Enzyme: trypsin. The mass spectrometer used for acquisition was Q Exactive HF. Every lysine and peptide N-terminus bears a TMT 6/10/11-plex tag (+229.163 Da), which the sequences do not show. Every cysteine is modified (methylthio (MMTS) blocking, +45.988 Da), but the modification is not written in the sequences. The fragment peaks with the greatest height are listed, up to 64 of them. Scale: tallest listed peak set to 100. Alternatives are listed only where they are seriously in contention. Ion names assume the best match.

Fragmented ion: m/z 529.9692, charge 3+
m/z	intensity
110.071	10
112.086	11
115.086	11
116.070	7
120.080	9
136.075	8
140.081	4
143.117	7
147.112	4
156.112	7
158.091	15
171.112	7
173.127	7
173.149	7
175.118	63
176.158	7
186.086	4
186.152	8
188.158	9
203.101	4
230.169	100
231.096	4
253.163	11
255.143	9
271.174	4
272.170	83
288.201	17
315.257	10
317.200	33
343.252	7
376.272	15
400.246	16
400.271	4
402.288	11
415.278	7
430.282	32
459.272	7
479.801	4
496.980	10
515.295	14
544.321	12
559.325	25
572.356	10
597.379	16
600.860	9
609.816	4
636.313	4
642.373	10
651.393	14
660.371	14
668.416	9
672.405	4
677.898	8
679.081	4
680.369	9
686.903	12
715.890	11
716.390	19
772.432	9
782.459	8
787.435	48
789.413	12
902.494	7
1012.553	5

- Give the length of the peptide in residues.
  A total of 12 residues.

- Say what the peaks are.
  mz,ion
112.086,R-NH3 immonium
158.091,y1-NH3
175.118,y1
230.169,whole tag
271.174,y2-NH3
288.201,y2
317.200,b1
400.246,y7++
402.288,a2
430.282,b2
515.295,y9++
559.325,b3
597.379,y5-NH3
660.371,b4
668.416,y6-NH3
782.459,y7-NH3
789.413,b5
1012.553,y9-NH3

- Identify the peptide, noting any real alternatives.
  SLETENAGLRLR, very high

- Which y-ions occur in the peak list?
  y1, y2, y7 and y9.

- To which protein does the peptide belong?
  Prelamin-A/C (Lmna, P48678, Mus musculus), residues 51 to 62; number of other genes with the same peptide: 1.